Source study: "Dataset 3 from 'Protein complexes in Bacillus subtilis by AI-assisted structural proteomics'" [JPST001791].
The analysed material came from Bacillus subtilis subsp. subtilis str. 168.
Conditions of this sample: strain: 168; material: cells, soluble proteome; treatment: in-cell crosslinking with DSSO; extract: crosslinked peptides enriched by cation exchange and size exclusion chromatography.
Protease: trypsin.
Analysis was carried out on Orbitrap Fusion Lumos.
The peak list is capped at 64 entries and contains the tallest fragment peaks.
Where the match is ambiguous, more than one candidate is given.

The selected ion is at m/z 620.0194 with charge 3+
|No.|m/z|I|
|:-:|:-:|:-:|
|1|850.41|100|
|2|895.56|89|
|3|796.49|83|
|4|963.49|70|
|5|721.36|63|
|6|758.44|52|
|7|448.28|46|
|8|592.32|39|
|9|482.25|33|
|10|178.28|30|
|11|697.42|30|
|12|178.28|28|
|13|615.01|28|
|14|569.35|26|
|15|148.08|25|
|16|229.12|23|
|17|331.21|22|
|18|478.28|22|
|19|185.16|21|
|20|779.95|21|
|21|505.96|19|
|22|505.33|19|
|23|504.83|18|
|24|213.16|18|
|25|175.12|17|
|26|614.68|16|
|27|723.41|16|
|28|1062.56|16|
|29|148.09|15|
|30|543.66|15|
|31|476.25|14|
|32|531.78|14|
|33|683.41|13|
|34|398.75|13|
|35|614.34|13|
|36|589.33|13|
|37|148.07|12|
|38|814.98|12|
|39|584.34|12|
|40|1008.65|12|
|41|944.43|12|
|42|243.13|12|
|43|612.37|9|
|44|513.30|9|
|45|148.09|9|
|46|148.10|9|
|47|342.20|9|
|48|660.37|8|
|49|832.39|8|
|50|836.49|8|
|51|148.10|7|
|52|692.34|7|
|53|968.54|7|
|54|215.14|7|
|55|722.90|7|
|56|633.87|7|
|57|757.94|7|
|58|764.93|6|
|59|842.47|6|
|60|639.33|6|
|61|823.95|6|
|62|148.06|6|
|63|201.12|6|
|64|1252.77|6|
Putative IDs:
1. IVAKGEVVVIEENFGVR, secure
Formula: C84H140N22O25
Calculated monoisotopic mass: 1857.0360 Da
Precursor error: +0.2 ppm
Protein match: Flagellar motor switch phosphatase FliY (fliY, P24073)
Position in protein: 347-363
Ion assignments:
- y1, 175.12
- y3, 331.21
- y4, 478.28
- y5, 592.32
- y6, 721.36
- y7, 850.41
- y8, 963.49
- y8^2, 482.25
- y9, 1062.56
- y9^2, 531.78
- b2, 213.16
- b7, 697.42
- b8, 796.49
- b8^2, 398.75
- b9, 895.56
- b9^2, 448.28
- b10, 1008.65
- b10^2, 504.83
- b11^2, 569.35
- b12^2, 633.87
- b16^2, 842.47
- y7-H2O, 832.39
- a2, 185.16
- precursor-NH3^3, 614.34
- internal-EV-CO, 201.12
- internal-IE-CO, 215.14
- internal-EV, 229.12
- internal-IE, 243.13
- internal-VIE, 342.20
- b10^2 13C, 505.33
- precursor-NH3^3 13C, 614.68
- precursor-NH3^3 13C2, 615.01